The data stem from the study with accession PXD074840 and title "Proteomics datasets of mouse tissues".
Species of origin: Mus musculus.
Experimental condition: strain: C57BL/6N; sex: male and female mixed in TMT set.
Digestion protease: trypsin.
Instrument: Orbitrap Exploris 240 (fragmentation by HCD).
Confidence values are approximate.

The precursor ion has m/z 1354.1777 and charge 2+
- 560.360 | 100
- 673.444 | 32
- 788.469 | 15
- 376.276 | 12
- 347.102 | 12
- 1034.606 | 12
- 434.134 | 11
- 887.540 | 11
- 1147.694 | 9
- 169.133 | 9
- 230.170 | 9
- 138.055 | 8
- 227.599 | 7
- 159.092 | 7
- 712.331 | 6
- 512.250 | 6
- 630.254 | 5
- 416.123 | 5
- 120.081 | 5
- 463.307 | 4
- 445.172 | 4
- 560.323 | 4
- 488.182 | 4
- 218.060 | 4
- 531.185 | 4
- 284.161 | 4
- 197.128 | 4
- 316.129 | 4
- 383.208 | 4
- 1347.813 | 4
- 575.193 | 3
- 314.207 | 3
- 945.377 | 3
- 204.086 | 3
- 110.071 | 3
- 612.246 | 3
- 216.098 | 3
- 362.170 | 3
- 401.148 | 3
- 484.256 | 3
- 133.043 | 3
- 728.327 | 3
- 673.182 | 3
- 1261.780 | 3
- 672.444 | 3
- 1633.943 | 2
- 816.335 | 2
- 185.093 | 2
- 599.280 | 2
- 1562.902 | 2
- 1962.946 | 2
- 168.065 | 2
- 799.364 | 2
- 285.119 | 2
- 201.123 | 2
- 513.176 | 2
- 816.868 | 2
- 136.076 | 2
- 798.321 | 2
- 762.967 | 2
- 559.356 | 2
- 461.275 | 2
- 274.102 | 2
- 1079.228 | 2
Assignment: C[Carbamidomethyl]GESPVWEEASQSLLFVDIPSK[TMT6plex] (high, 99%)
Mods: carbamidomethylation on C1 and a TMT 6/10/11-plex tag on K22
Chemical formula: C118[13C]4H188N27[15N]O39S
Organism: Mus musculus
Observed mass: 2706.341 Da
Labelled peaks: 120.08 imm(F), 133.04 a1, 159.09 imm(W), 169.13 internal PV-28, 185.09 internal SP, 197.13 internal PV, 201.12 internal SL, 216.10 internal SQ, 218.06 b2, 230.17 whole tag, 274.10 internal GES, 284.16 internal SPV, 314.21 internal SLL, 316.13 internal WE, 347.10 b3, 362.17 internal FVD, 376.28 y1, 383.21 internal PVW, 416.12 b4-18, 434.13 b4, 445.17 internal WEE, 461.28 internal SLLF, 463.31 y2, 512.25 internal PVWE, 513.18 b5-18, 531.19 b5, 560.36 y3, 612.25 b6-18, 630.25 b6, 673.44 y4, 712.33 internal PVWEEA, 788.47 y5, 798.32 b7-18, 816.34 b7, 887.54 y6, 945.38 b8, 1034.61 y7, 1147.69 y8, 1347.81 y10, 1562.90 y12, 1633.94 y13